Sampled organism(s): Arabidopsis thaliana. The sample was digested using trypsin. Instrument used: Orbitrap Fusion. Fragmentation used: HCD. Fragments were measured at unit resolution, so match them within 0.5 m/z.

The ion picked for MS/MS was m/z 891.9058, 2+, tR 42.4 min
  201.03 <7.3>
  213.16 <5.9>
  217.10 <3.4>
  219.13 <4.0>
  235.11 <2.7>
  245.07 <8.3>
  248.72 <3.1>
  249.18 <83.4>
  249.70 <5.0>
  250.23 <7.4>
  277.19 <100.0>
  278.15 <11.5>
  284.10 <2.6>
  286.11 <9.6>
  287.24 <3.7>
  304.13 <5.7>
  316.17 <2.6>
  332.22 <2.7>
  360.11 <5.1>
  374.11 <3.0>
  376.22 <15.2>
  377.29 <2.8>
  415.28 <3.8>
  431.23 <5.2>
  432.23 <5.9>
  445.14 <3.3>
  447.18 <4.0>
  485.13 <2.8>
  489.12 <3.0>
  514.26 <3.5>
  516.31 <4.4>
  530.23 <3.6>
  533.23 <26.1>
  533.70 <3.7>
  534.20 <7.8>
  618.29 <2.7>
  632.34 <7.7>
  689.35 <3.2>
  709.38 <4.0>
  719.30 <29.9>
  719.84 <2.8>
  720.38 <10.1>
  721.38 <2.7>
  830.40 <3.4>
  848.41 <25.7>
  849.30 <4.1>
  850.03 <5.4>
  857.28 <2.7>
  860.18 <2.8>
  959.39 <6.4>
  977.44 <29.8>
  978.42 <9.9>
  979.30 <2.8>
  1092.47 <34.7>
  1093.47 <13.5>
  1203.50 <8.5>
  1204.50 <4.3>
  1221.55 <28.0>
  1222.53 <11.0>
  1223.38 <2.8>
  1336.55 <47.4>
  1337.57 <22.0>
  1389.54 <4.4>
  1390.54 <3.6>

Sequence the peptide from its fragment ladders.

Precursor neutral mass is 1781.797 Da (m/z 891.9058, charge state 2+).

The y ladder begins at 19.018 (water plus a proton) and is read from the C-terminus:
y2 304.13: +285.11 = a gap, perhaps E + R, or V + W
y3 432.23: +128.10 = K/Q
y4 533.23: +101.00 = T
y5 632.34: +99.11 = V
y6 719.30: +86.96 = S
y7 848.41: +129.11 = E
y8 977.44: +129.03 = E
y9 1092.47: +115.03 = D
y10 1221.55: +129.08 = E
y11 1336.55: +115.00 = D
Beyond the last y ion, up to the whole peptide (MH+): 446.25 = an unresolved gap

b series (read from the N-terminus; start 1.007, a proton):
b2 277.19: +276.18 = a gap, perhaps E + F, or E + M(+15.99), or L/I + Y
b3 376.22: +99.03 = V
b4 447.18: +70.96 = A

The steps fix [276.18 Da]VADEDEESVT(K/Q)[285.11 Da], where a mass stands for residues that they leave open.

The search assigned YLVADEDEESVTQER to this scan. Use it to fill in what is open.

276.18 Da is YL, whose residues add up to 276.147.
285.11 Da is ER, whose residues add up to 285.144.
Its calculated mass is 1781.796 Da, and the precursor gives 1781.797.

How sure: 0.99
Matched peaks: [(277.19, "b2"), (249.18, "a2"), (1336.55, "y11"), (1092.47, "y9"), (719.30, "y6"), (977.44, "y8"), (1221.55, "y10"), (533.23, "y4"), (848.41, "y7"), (1337.57, "y11 isotope"), (376.22, "b3"), (1093.47, "y9 isotope"), (1222.53, "y10 isotope"), (978.42, "y8 isotope"), (286.11, "y2-H2O"), (1203.50, "y10-H2O"), (632.34, "y5"), (959.39, "y8-H2O"), (432.23, "y3"), (304.13, "y2"), (516.31, "y4-NH3"), (1389.54, "y12-H2O"), (849.30, "y7 isotope"), (447.18, "b4"), (415.28, "y3-NH3"), (830.40, "y7-H2O"), (377.29, "b3 isotope")]